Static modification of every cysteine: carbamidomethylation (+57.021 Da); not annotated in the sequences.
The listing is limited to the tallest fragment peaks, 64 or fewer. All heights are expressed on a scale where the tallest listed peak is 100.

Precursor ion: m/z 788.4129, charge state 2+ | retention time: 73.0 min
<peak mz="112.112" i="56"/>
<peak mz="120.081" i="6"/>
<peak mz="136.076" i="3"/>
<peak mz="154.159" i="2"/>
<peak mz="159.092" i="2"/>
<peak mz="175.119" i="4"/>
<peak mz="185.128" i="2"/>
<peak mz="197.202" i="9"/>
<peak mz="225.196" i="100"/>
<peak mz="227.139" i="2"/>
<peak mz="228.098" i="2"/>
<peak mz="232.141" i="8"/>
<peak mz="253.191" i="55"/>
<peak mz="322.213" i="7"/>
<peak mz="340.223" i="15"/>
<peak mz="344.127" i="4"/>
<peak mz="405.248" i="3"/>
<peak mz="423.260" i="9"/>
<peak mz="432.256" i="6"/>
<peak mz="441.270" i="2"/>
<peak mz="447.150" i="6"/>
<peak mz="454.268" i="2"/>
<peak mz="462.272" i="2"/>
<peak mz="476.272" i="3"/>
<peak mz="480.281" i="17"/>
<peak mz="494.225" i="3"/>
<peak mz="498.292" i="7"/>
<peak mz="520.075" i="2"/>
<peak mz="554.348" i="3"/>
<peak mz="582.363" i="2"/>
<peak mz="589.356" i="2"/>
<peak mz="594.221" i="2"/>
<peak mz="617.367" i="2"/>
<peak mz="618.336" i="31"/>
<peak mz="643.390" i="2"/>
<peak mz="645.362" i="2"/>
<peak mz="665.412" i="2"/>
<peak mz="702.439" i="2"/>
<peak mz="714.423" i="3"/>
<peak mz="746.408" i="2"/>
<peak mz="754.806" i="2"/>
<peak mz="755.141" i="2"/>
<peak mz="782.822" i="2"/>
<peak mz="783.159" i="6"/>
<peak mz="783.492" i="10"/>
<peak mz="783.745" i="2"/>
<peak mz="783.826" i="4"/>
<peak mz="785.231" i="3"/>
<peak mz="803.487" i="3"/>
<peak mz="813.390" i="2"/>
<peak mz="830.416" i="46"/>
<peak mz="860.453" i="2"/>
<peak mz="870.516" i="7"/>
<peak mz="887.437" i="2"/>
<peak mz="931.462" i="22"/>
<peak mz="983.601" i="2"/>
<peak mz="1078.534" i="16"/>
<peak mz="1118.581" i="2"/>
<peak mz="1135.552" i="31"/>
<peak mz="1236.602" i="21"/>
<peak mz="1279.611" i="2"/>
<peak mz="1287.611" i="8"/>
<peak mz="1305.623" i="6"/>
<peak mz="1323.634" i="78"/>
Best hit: (+26)-ILSTGFTPDWSLGR (confidence 80%)
Precursor neutral mass: 1574.811 Da
Fragment annotation:
mz,ion
112.112,a1
120.081,Imm-F
159.092,Imm-W
175.119,y1
225.196,a2
232.141,y2
253.191,b2
322.213,b3-H2O
340.223,b3
423.260,b4-H2O
432.256,y4
441.270,b4
480.281,b5-H2O
498.292,b5
617.367,a6
618.336,y5
645.362,b6
746.408,b7
813.390,y7-NH3
830.416,y7
931.462,y8
1078.534,y9
1135.552,y10
1236.602,y11
1305.623,y12-H2O
1323.634,y12

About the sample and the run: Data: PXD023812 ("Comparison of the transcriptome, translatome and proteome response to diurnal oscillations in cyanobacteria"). This one is from Synechocystis sp. PCC 6803 substr. GT-I. Conditions of this sample: strain: PCC 6803 substrain GT-I; material: cells; medium: BG-11; setting: turbidostat photobioreactor, artificial day-night light regime, 7% CO2. The protease here was trypsin. Recorded with HCD fragmentation (instrument: Q Exactive HF).